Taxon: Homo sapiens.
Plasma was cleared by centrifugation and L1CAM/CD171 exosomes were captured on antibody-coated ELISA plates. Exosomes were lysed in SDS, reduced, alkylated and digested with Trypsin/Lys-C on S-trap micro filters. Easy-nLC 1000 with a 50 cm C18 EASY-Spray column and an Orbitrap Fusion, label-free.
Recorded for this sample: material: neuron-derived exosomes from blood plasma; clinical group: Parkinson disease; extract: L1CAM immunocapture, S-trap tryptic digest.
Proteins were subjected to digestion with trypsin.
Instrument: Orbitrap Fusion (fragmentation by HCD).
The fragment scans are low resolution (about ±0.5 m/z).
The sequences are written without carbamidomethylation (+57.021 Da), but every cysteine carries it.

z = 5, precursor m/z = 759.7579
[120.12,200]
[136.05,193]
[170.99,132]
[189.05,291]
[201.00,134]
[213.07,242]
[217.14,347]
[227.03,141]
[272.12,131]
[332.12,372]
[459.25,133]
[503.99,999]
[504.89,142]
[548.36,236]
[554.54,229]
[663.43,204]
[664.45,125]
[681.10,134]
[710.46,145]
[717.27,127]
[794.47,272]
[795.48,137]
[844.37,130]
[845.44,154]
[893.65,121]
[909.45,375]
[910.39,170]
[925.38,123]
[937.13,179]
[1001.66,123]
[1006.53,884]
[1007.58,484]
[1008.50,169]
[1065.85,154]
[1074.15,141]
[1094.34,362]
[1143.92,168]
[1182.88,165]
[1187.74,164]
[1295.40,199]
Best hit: SEDAGGAEGETPHMLLRPHVFMPEVTPDMDYLPR
Confidence: probable
Other possibilities: nothing close
Chemical formula: C165H252N44O53S3
Theoretical neutral mass: 3793.7539 Da
Precursor mass error: -0.2 ppm
Matched intensity: 64%
Backbone bonds with an ion: 11 of 33
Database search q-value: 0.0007
Source protein: Proteoglycan 4 (PRG4, Q92954)
Position in protein: 1094-1127
Protein's organism: Homo sapiens
Measured neutral mass: 3793.753 Da
Residues the ladder does not order: S1-E2, A4-E8, G9-E24, Y31-L32, P33-R34
Fragment ions:
- immonium F, 120.12
- immonium Y, 136.05
- a2, 189.05
- b2, 217.14
- y2, 272.12
- b3, 332.12
- y8++, 503.99
- y4, 548.36
- y9++, 554.54
- y5, 663.43
- b8, 717.27
- y6, 794.47
- y6 iso1, 795.48
- y7, 909.45
- y7 iso1, 910.39
- b18++ or y23-H2O+++, 925.38
- y8, 1006.53
- y8 iso1, 1007.58
- b24++, 1295.40